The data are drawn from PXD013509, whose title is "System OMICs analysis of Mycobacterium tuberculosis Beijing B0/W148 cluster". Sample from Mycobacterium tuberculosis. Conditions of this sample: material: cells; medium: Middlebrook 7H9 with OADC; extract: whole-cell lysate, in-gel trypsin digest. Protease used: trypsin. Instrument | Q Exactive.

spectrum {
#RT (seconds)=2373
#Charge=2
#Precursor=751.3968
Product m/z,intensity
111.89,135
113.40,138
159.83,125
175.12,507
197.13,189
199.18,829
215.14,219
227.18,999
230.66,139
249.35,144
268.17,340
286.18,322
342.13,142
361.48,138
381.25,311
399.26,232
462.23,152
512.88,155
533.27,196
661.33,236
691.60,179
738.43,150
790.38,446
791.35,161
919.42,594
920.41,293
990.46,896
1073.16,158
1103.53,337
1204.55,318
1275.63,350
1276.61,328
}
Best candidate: LLATLAEEQATADR
Confidence in the match: 0.99
Could also be: -
Modified residues: none
Monoisotopic mass: 1500.7784 Da
Error: +0.4 ppm
Matched intensity: 73%
Species: Mycobacterium tuberculosis
Observed mass: 1500.779 Da
Order taken from the database: A3-T4, T11-D13
Assigned peaks:
227.18	b2
990.46	y9
199.18	a2
919.42	y8
175.12	y1
790.38	y7
1275.63	y12
268.17	int. LAT-18
1103.53	y10
286.18	int. LAT
381.25	b4-18
661.33	y6
399.26	b4
215.14	int. TL
533.27	y5
197.13	int. TL-18
462.23	y4